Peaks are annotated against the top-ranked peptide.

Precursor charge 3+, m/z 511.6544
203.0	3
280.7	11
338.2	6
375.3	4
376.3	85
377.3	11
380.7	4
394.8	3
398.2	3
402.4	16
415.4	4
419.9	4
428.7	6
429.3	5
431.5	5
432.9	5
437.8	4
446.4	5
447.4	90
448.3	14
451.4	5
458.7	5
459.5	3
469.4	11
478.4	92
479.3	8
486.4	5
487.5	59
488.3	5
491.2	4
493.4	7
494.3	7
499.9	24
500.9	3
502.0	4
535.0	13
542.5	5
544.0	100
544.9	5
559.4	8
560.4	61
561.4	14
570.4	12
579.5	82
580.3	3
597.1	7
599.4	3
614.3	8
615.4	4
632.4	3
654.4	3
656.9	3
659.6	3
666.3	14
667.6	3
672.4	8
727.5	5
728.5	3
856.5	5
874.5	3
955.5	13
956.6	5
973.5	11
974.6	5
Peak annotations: 376.3 = y1; 659.6 = y4; 672.4 = y8^2+; 874.5 = b5; 579.5 = b8^2+; 570.4 = b8-H2O^2+; 632.4 = a3; 377.3 = y1 isotope
Leading candidate: (+42.01)-M(+15.99)LK(+229.16)DVIAVK(+229.16) (speculative); else (+42.01)-M(+15.99)LK(+229.16)DVIVAK(+229.16) (speculative); else (+229.16)-EQEK(+229.16)LAK(+229.16) (speculative)
Neutral mass: 1531.941 Da

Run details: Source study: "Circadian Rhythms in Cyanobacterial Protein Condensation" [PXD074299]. Origin (species): Synechococcus elongatus PCC 7942 = FACHB-805. The proteins were cleaved with trypsin. The measurements used Orbitrap Fusion Lumos as the mass spectrometer and CID for fragmentation. Low-resolution MS/MS; allow 0.5 m/z on fragment masses.